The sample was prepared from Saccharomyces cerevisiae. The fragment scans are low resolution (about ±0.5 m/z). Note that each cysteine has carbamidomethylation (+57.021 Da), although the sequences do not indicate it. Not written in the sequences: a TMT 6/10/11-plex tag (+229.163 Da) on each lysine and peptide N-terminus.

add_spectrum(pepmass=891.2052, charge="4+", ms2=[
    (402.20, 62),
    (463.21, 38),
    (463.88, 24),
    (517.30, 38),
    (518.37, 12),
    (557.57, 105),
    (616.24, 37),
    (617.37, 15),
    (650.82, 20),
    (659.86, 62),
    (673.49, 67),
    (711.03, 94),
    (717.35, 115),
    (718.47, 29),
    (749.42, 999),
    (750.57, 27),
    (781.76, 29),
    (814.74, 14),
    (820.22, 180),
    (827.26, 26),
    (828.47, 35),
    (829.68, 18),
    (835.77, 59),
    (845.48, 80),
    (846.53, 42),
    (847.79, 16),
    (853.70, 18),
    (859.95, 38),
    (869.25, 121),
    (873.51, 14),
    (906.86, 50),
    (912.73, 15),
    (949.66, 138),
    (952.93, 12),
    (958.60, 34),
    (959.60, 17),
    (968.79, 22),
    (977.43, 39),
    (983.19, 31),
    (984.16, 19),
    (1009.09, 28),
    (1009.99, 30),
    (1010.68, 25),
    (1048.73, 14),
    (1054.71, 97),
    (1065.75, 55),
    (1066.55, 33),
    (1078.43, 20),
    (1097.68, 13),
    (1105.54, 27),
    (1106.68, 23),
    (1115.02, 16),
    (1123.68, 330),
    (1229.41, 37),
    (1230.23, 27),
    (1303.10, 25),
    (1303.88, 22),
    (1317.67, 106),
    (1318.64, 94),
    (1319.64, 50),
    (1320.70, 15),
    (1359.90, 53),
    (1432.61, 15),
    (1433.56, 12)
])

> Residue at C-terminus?
Residue: arginine (R).

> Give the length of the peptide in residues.
It contains 29 residues.

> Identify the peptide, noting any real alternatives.
AQRQPDEACRLDYALIDPDFLQTVDAGVR
Estimated probability: 0.99
Other possibilities: none

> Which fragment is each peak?
ion	m/z
y4	402.20
y5	517.30
y6	616.24
y7	717.35
y8	845.48
y9	958.60
y10	1105.54
y12	1317.67
b15++	1009.09
b16++	1065.75
b16+++	711.03
b17+++	749.42
b20+++	869.25
y8-NH3	828.47
y5 isotope	518.37
y6 isotope	617.37
y7 isotope	718.47
y8 isotope	846.53
y9 isotope	959.60
y10 isotope	1106.68
y12 isotope	1318.64

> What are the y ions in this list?
y4, y5, y6, y7, y8, y9, y10 and y12.

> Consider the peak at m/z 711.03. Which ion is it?
At m/z 711.03 the ion is b16+++, which denotes the first 16 residues (AQRQPDEACRLDYALI), charge 3+.